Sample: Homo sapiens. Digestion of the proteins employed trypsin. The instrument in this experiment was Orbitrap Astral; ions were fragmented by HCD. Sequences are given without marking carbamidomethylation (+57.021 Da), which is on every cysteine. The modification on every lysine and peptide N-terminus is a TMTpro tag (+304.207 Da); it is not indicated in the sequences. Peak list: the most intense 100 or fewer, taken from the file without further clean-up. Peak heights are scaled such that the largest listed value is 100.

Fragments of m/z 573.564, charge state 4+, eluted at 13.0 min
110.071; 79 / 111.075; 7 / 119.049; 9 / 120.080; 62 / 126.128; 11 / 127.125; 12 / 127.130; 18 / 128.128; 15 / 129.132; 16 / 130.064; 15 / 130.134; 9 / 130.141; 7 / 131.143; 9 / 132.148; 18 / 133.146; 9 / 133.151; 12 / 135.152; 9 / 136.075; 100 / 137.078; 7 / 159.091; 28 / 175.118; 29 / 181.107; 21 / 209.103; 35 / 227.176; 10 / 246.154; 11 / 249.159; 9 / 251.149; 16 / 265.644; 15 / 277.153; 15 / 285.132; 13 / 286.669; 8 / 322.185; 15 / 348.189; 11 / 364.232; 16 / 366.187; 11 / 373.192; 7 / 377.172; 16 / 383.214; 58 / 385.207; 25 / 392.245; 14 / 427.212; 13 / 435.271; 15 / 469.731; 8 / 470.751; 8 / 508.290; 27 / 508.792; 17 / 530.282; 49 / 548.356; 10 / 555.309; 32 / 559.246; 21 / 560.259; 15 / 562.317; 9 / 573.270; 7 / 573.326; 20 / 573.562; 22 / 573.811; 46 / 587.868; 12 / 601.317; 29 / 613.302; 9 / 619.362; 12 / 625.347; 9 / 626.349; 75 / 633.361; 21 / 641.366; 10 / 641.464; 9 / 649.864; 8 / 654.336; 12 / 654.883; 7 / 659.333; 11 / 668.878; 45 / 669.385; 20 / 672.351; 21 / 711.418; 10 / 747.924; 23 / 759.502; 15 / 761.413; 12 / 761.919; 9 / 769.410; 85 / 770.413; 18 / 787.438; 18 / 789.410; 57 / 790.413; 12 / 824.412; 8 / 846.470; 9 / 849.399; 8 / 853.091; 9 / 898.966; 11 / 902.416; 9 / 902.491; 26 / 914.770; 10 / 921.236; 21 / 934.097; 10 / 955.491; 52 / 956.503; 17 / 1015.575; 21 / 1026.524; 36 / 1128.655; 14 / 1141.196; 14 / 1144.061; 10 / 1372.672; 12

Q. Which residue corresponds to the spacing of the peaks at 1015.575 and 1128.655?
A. Gap 113.080: leucine or isoleucine (L/I), residue mass 113.084.

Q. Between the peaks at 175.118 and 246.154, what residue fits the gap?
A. The observed gap, 71.036, agrees with the residue mass of alanine (A), 71.037.

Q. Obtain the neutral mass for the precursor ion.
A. The m/z less the proton mass (1.00728), all multiplied by 4, is 2290.227 Da.

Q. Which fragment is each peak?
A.
175.12 → y1
246.15 → y2
383.21 → y3
530.28 → y4
265.64 → y4++
601.32 → y5
672.35 → y6
769.41 → y7
385.21 → y7++
955.49 → y8
1026.52 → y9
392.25 → b1
555.31 → b2
626.35 → b3
789.41 → b4
902.49 → b5
1015.58 → b6
1128.66 → b7
633.36 → b8++
668.88 → b9++
366.19 → y3-NH3
469.73 → y8-NH3++
761.41 → a4
573.56 → precursor++++
181.11 → int HA-CO
209.10 → int HA
227.18 → int LL
249.16 → int YL-CO
251.15 → int LH
277.15 → int YL
285.13 → int FH
322.19 → int LHA
348.19 → int AYL
364.23 → int LLH
435.27 → int LLHA
110.07 → Imm-H
120.08 → Imm-F
136.08 → Imm-Y
159.09 → Imm-W
126.13 → tag reporter
127.13 → tag reporter
127.13 → tag reporter
128.13 → tag reporter
129.13 → tag reporter
130.13 → tag reporter
130.14 → tag reporter
131.14 → tag reporter
132.15 → tag reporter
133.15 → tag reporter
133.15 → tag reporter
135.15 → tag reporter
111.08 → Imm-H isotope
137.08 → Imm-Y isotope
573.81 → precursor++++ isotope
669.39 → b9++ isotope
770.41 → y7 isotope
790.41 → b4 isotope

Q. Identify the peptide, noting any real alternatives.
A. SYAYLLLHAWPAAFHAR [0.99]